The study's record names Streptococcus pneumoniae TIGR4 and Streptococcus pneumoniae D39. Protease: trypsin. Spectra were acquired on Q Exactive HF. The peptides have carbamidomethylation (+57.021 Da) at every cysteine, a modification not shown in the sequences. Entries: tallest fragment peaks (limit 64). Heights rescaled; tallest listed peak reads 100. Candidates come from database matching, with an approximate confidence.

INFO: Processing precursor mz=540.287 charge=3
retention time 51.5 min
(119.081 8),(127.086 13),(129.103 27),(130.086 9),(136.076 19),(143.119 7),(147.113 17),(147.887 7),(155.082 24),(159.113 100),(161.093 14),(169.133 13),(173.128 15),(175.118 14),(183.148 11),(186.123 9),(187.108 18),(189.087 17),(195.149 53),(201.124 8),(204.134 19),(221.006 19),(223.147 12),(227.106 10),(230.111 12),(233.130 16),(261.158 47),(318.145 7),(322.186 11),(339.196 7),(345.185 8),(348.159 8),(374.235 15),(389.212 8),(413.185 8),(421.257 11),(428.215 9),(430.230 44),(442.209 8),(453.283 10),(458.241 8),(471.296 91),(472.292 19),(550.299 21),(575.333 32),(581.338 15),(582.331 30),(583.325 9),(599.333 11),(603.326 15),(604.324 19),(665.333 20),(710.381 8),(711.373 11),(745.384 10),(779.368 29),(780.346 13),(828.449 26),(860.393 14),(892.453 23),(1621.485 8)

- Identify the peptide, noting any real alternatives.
  SVGPYSTVTQQPLGGK
ID confidence: very strong, 99%
Close rivals: n/a

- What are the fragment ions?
  - 147.113: y1
- 204.134: y2
- 261.158: y3
- 374.235: y4
- 471.296: y5
- 828.449: y8
- 187.108: b2
- 892.453: b9
- 129.103: y1-H2O
- 130.086: y1-NH3
- 186.123: y2-H2O
- 582.331: y6-NH3
- 710.381: y7-NH3
- 159.113: a2
- 318.145: int GPY
- 348.159: int PYS
- 430.230: int TVTQ
- 136.076: Y immonium

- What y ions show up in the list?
  y1, y2, y3, y4, y5 and y8.

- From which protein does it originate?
  DNA-directed RNA polymerase subunit beta (rpoB, Q04IK6, Streptococcus pneumoniae), residues 1048 to 1063.